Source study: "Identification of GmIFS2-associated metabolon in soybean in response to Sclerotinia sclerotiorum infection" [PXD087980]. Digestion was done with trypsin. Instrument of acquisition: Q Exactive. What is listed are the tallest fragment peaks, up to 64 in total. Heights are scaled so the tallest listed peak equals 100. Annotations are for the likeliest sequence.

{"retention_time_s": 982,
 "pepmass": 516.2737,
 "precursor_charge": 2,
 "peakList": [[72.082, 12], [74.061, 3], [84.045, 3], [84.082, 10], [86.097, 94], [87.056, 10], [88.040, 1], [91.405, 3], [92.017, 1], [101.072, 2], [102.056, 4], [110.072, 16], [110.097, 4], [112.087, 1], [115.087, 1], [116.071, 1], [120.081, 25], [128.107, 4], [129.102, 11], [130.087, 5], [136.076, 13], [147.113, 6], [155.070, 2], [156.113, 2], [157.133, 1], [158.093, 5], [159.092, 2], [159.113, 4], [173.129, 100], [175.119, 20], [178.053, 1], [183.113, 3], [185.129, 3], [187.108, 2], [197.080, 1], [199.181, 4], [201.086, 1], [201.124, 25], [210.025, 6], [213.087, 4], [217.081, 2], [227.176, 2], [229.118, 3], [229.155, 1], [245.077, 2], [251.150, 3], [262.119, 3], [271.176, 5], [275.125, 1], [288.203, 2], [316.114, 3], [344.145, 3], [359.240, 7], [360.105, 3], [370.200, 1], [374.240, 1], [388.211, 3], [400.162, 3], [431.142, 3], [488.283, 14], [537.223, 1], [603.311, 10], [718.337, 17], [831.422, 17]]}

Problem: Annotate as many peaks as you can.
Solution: {"84.05": "immonium E-H2O", "86.10": "immonium L/I", "88.04": "immonium D", "102.06": "immonium E", "112.09": "immonium R-NH3", "157.13": "internal AI-CO", "158.09": "y1-NH3+", "173.13": "a2+", "175.12": "y1+", "183.11": "b2-H2O+", "185.13": "internal AI", "199.18": "internal LL-CO", "201.09": "internal EA", "201.12": "b2+", "217.08": "internal DE-CO", "227.18": "internal LL", "229.12": "internal LD", "245.08": "internal DE", "271.18": "y2-NH3+", "288.20": "y2+", "316.11": "internal DEA", "344.15": "internal LDD", "359.24": "y3+", "360.11": "internal DDE", "431.14": "internal DDEA", "488.28": "y4+", "603.31": "y5+", "718.34": "y6+", "831.42": "y7+"}

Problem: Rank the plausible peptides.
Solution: SLLDDEAIR [0.99]

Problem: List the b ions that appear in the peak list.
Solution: b2.

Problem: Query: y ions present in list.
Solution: y1, y2, y3, y4, y5, y6 and y7.